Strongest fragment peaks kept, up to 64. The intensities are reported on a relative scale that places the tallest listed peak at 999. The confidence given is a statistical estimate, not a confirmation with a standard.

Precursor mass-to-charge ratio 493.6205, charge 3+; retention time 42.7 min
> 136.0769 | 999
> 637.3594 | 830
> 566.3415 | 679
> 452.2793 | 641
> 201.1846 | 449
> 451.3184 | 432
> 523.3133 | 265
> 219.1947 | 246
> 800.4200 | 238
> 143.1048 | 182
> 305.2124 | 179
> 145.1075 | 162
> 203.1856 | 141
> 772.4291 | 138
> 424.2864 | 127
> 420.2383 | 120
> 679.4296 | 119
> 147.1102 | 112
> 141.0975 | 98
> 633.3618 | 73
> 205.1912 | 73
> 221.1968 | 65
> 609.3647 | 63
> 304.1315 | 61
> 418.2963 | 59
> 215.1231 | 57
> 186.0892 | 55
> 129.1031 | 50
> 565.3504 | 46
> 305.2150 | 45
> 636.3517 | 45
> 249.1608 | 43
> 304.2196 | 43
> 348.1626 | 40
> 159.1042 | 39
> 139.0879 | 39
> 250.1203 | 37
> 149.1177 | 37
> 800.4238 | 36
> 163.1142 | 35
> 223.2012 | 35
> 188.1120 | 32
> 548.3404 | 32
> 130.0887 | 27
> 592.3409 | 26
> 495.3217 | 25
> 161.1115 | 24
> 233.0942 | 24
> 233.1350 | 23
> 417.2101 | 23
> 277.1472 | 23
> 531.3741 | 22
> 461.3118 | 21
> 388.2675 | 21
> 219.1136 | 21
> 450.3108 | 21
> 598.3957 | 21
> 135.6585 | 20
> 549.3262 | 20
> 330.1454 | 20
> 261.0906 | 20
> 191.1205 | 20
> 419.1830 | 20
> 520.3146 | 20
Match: [+304.2054]-FANYIDK[+304.2054] (confidence 99%)
Chemical formula: C55[13C]14H107N15[15N]2O18
Calculated mass: 1477.8390 Da
Bond coverage: 6 of 6
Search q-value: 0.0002
Species: Homo sapiens
Identified fragments:
> 136.0769 | 999 Y immonium
> 637.3594 | 830 b3
> 566.3415 | 679 y2
> 452.2793 | 641 b1
> 201.1846 | 449 ?
> 451.3184 | 432 y1
> 523.3133 | 265 b2
> 219.1947 | 246 ?
> 800.4200 | 238 ?
> 143.1048 | 182 ?
> 305.2124 | 179 whole tag
> 145.1075 | 162 ?
> 203.1856 | 141 ?
> 772.4291 | 138 a4
> 424.2864 | 127 a1
> 420.2383 | 120 ?
> 679.4296 | 119 y3
> 147.1102 | 112 ?
> 141.0975 | 98 ?
> 633.3618 | 73 ?
> 205.1912 | 73 ?
> 221.1968 | 65 ?
> 609.3647 | 63 a3
> 304.1315 | 61 ?
> 418.2963 | 59 ?
> 215.1231 | 57 ?
> 186.0892 | 55 ?
> 129.1031 | 50 ?
> 565.3504 | 46 ?
> 305.2150 | 45 ?
> 636.3517 | 45 ?
> 249.1608 | 43 ?
> 304.2196 | 43 ?
> 348.1626 | 40 ?
> 159.1042 | 39 ?
> 139.0879 | 39 ?
> 250.1203 | 37 ?
> 149.1177 | 37 ?
> 800.4238 | 36 b4
> 163.1142 | 35 ?
> 223.2012 | 35 ?
> 188.1120 | 32 ?
> 548.3404 | 32 y2-H2O
> 130.0887 | 27 ?
> 592.3409 | 26 ?
> 495.3217 | 25 a2
> 161.1115 | 24 ?
> 233.0942 | 24 ?
> 233.1350 | 23 ?
> 417.2101 | 23 ?
> 277.1472 | 23 ?
> 531.3741 | 22 ?
> 461.3118 | 21 ?
> 388.2675 | 21 ?
> 219.1136 | 21 ?
> 450.3108 | 21 ?
> 598.3957 | 21 ?
> 135.6585 | 20 ?
> 549.3262 | 20 y2-NH3
> 330.1454 | 20 ?
> 261.0906 | 20 ?
> 191.1205 | 20 ?
> 419.1830 | 20 ?
> 520.3146 | 20 ?

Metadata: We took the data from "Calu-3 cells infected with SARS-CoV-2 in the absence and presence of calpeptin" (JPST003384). The specimen is from Homo sapiens. Experimental condition: strain: Calu-3; material: cells. The protein sample was treated with trypsin for digestion. Mass spectrometer used: TripleTOF 5600.